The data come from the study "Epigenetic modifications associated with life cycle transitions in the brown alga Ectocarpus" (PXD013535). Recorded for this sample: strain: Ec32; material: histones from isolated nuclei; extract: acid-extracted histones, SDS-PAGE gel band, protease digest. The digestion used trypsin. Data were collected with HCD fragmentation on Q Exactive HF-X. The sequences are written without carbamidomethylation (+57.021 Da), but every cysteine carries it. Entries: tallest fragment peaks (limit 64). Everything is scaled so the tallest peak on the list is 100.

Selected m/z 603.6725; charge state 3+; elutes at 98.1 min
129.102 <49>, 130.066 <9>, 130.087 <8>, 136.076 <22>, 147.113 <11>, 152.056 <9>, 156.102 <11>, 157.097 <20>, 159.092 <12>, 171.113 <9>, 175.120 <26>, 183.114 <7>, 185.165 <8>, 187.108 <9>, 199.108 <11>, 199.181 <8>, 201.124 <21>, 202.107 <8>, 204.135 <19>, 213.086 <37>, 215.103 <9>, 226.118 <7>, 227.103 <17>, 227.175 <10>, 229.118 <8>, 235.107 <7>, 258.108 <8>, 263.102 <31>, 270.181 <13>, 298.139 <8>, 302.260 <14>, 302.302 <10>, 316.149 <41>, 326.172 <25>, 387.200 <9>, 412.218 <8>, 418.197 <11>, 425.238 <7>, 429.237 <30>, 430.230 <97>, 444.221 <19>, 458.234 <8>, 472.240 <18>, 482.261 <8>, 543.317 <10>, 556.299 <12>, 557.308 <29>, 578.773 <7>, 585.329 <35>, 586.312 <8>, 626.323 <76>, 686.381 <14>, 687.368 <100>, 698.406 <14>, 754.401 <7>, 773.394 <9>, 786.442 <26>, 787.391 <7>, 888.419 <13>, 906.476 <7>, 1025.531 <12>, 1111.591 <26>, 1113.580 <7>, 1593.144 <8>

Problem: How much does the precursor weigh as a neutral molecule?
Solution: Take the m/z, subtract 1.00728, multiply what remains by 3, and you get 1807.996 Da.

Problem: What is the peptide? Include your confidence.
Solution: GVISDILPDLVGSLPQ(deam)GK [98%]

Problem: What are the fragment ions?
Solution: y7+ (687.368) | y4+ (430.230) | a2+ (129.102) | y3-NH3+ (316.149) | internal-PD (213.086) | b6+ (585.329) | internal-ISDI (429.237) | y11+ (1111.591) | y8+ (786.442) | internal-LPD (326.172) | internal-IS (201.124) | b2+ (157.097) | y2+ (204.135) | b5+ (472.240) | internal-PQ(deam) (227.103) | b7+ (698.406) | b3+ (270.181) | y11++ (556.299) | y1+ (147.113) | internal-PQ(deam)-CO (199.108) | y5+ (543.317) | internal-IL (227.175) | y2-NH3+ (187.108) | internal-DI (229.118) | y1-NH3+ (130.087) | internal-PDLVG (482.261) | y4-H2O+ (412.218) | internal-IL-CO (199.181) | internal-PDLV (425.238) | internal-IS-H2O (183.114)

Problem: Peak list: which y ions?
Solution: y1, y2, y4, y5, y7, y8 and y11.

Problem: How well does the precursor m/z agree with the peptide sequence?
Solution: The m/z calculates to 603.6717, so the error is +1.4 ppm.

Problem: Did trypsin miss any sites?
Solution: Missed cleavages: none.

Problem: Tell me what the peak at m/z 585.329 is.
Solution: mz=585.329; ion=b6+; description=the first 6 residues (GVISDI), charge 1+